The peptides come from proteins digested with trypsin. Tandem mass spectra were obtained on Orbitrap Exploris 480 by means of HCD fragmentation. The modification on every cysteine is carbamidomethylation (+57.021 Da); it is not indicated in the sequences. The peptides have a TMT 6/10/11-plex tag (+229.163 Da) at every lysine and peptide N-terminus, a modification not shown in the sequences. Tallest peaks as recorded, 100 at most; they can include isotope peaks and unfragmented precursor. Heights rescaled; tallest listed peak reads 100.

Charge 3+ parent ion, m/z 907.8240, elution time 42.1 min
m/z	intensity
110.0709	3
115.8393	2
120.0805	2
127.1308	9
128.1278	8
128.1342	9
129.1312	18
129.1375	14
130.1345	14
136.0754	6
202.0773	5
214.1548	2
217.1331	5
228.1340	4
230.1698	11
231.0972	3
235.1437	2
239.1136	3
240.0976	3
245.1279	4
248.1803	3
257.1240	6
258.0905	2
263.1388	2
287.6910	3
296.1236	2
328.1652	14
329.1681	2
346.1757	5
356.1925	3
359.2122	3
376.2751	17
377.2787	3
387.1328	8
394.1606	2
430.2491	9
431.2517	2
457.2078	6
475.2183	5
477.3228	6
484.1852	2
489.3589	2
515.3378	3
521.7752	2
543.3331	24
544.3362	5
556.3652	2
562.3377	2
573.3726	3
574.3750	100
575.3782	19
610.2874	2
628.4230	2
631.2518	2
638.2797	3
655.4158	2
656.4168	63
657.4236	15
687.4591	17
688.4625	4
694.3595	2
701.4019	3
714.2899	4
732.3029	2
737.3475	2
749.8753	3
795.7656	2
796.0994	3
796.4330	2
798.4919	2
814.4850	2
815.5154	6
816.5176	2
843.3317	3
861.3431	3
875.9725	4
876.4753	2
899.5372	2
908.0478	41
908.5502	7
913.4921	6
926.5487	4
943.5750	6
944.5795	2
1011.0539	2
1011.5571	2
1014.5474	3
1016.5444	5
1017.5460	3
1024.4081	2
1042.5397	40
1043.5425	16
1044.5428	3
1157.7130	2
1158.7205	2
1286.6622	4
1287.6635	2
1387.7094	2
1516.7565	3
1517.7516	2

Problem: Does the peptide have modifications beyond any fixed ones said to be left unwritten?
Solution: Modifications to report: none.

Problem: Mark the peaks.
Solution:
y1 376.2751
y2 477.3228
y3 574.3750
y3 2+ 287.6910
y4 687.4591
y5 815.5154
y6 943.5750
b1 359.2122
b2 430.2491
b3 543.3331
b4 656.4168
b6 913.4921
b7 1042.5397
b9 1286.6622
b10 1387.7094
b11 1516.7565
y3-H2O 556.3652
y5-NH3 798.4919
y6-NH3 926.5487
a3 515.3378
a4 628.4230
a7 1014.5474
int. PF-CO 217.1331
int. VQ 228.1340
int. TE 231.0972
int. YV-CO 235.1437
int. PF 245.1279
int. QQ 257.1240
int. PC 258.0905
int. YV 263.1388
int. PFT-H2O 328.1652
int. PFT 346.1757
int. VQQ 356.1925
int. PCE 387.1328
int. TEY 394.1606
int. EPFT 475.2183
int. PCEP 484.1852
int. PCEPF 631.2518
int. PFTEY 638.2797
int. PCEPFT 732.3029
int. PFTEYV 737.3475
imm. F 120.0805
imm. Y 136.0754
cleaved tag 230.1698
reporter ion 127.1308
reporter ion 128.1278
reporter ion 128.1342
reporter ion 129.1312
reporter ion 129.1375
reporter ion 130.1345
int. PFT-H2O iso1 329.1681
y1 iso1 377.2787
b2 iso1 431.2517
b3 iso1 544.3362
y3 iso1 575.3782
b4 iso1 657.4236
y4 iso1 688.4625
y5 iso1 816.5176
y6 iso1 944.5795
b7 iso1 1043.5425
b7 iso2 1044.5428
b9 iso1 1287.6635
b11 iso1 1517.7516

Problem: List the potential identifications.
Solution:
  EAILPCEPFTEYVQQIPTK | confident

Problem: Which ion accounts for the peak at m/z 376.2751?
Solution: m/z: 376.2751 | Ion: y1 | Description: the last residue (K), charge 1+

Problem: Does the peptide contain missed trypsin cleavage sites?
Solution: No site was missed.

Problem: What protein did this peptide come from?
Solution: Transferase hexapeptide repeat family protein (EU348_20080, A0A411DSP3, Chryseobacterium indologenes), residues 168 to 186.